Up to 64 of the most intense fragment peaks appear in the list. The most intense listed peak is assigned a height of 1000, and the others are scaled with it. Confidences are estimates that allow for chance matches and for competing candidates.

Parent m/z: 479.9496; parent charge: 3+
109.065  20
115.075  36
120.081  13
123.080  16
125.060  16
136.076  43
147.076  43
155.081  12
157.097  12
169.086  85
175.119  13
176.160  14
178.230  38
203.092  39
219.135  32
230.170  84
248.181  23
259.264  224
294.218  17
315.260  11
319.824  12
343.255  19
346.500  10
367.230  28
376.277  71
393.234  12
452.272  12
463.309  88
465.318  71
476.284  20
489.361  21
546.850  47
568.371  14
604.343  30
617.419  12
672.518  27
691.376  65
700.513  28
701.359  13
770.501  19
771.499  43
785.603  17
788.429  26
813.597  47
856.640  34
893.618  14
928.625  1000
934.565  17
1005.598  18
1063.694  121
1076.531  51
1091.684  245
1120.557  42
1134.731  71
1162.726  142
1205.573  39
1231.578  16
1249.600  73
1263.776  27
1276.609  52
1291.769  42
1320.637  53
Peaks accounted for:
147.076 → y_2
294.218 → b_1^2
700.513 → b_2
813.597 → b_3
928.625 → b_4
1091.684 → b_5
1162.726 → b_6
1291.769 → b_7
672.518 → a_2
785.603 → a_3
1063.694 → a_5
1134.731 → a_6
1263.776 → a_7
136.076 → imm(Y)
230.170 → cleaved tag
Peptide call: (tmt)-K(tmt)LLDYAEAG (near certain)
Mods: a TMT 6/10/11-plex tag on the N-terminus and a TMT 6/10/11-plex tag on K1
Molecular formula: C60[13C]8H110N12[15N]2O19
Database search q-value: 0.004
Protein match: Elongation factor Tu (tuf, P33166)
Residues: 266-274
Organism: Bacillus subtilis
Observed mass: 1436.827 Da
Stretches of unproven order: A8-G9

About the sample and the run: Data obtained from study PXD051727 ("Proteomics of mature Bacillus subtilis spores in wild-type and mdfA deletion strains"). Source species: Bacillus subtilis PY79. Conditions of this sample: strain: PY79; material: mature spores; extract: high pH reversed-phase peptide fraction; fraction: 4. Proteolysis: trypsin. The measurements were made on Orbitrap Fusion.